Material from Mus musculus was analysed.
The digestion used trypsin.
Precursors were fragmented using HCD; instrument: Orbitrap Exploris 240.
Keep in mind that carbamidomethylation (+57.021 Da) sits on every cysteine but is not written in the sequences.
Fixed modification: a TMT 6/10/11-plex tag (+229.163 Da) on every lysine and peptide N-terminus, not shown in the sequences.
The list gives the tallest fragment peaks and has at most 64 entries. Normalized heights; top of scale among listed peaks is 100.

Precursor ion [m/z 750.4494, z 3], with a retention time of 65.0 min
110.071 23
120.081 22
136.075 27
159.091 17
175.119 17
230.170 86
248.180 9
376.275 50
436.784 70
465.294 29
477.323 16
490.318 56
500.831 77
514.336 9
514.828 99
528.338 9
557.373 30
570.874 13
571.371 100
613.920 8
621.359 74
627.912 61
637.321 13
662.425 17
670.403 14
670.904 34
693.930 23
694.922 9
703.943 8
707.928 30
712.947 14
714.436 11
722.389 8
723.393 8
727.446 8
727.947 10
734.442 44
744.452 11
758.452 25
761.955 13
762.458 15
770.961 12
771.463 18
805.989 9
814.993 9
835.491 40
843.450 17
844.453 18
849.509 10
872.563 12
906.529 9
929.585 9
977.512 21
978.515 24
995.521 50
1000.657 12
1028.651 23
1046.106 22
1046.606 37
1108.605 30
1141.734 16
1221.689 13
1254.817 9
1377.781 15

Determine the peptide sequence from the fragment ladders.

A neutral mass of 2248.326 Da follows from the precursor at m/z 750.4494 with charge 3+.

y series from the C-terminal end, starting value H2O + H+ (19.018):
y1 376.275: +357.257 = K(+229.16)
y2 490.318: +114.043 = N
y3 621.359: +131.041 = M
y4 734.442: +113.083 = L/I
y5 835.491: +101.049 = T
y6 995.521: +160.030 = C(+57.02)
y7 1108.605: +113.084 = L/I
y8 1221.689: +113.084 = L/I
y? 1377.781: +156.092 = a gap consistent with R, or G + V
MH+ exceeds the last y ion by 871.55, corresponding to a gap that this step does not resolve

b ions, from the N-terminus, starting at a proton (1.007):
b? 872.563: +871.556 = a gap that this step does not resolve
b? 929.585: +57.022 = G
b? 1028.651: +99.066 = V
b? 1141.734: +113.083 = L/I
b? 1254.817: +113.083 = L/I

From these steps alone: [871.556 Da]GVLLCTLMNK. Read L as L or I.

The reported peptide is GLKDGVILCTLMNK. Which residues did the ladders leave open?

871.556 Da is [TMT6plex]-GLK[TMT6plex]D, whose residues add up to 871.553.
Total: 2248.326 Da calculated, 2248.326 Da from the precursor.

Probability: 99%
Peak annotations: {"571.37": "b7^2+", "514.83": "b6^2+", "230.17": "cleaved tag", "621.36": "y3", "436.78": "b4^2+", "627.91": "b8^2+", "490.32": "y2", "995.52": "y6", "376.28": "y1", "734.44": "y4", "835.49": "y5", "707.93": "b9^2+", "1108.61": "y7", "465.29": "b5^2+", "758.45": "b10^2+", "978.52": "y6-H2O 13C", "1028.65": "b6", "977.51": "y6-H2O", "1141.73": "b7", "1377.78": "y10", "1221.69": "y8", "1000.66": "a6", "872.56": "b4", "744.45": "prec-H2O^3+", "929.59": "b5", "814.99": "b11^2+", "1254.82": "b8", "805.99": "b11-H2O^2+"}